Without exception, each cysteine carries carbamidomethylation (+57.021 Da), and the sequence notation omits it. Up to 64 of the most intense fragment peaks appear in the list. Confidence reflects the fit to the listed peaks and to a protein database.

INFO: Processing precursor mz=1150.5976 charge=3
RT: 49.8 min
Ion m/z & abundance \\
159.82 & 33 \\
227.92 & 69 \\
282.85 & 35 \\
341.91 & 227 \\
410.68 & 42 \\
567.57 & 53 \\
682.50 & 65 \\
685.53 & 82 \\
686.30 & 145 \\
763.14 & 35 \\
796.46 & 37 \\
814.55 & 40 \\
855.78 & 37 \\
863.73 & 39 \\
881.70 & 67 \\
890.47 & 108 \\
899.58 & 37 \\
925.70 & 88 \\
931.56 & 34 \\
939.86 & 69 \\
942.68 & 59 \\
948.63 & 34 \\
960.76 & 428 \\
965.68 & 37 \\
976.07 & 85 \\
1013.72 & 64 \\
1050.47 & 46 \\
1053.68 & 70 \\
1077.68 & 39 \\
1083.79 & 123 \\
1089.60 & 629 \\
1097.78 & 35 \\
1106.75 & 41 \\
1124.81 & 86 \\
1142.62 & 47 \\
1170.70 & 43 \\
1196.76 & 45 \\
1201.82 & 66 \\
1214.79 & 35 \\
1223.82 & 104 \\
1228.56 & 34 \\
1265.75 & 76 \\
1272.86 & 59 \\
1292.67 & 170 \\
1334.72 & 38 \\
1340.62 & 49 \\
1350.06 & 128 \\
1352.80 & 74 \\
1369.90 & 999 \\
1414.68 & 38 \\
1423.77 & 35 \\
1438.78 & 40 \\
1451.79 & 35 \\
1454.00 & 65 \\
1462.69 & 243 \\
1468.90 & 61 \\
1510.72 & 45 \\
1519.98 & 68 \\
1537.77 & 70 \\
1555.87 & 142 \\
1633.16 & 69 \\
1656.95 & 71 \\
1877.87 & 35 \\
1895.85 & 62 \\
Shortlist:
#1 SVPENPENGADKLVSANATSVPAIKPTGPQYAVK - 90%
Mods: none
Precursor error: -3.7 ppm
Backbone bonds with an ion: 12 of 33
From protein: PDZ and LIM domain protein 5 isoform X1 (PDLIM5, A0ABM5GK33)
Protein positions: 629-662
Peak labels: y13++ = 685.53 | y9 = 960.76 | b22++ = 1089.60 | y22-H2O++ = 1097.78 | y22++ = 1106.75 | b23++ = 1124.81 | y23++ = 1170.70 | y11 = 1201.82 | y12 = 1272.86 | y26++ = 1292.67 | b13-NH3 = 1334.72 | y13-NH3 = 1352.80 | y13 = 1369.90 | y14-NH3 = 1451.79 | y29++ = 1462.69 | y14 = 1468.90 | b15 = 1537.77 | y15 = 1555.87 | y16 = 1656.95 | b19-NH3 = 1877.87

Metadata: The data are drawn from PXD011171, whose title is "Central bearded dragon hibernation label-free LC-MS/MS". In terms of species, the sample is from Pogona vitticeps. Protein cleavage by trypsin. MS/MS acquired on Orbitrap Fusion Lumos. Fragment tolerance: 0.5 m/z.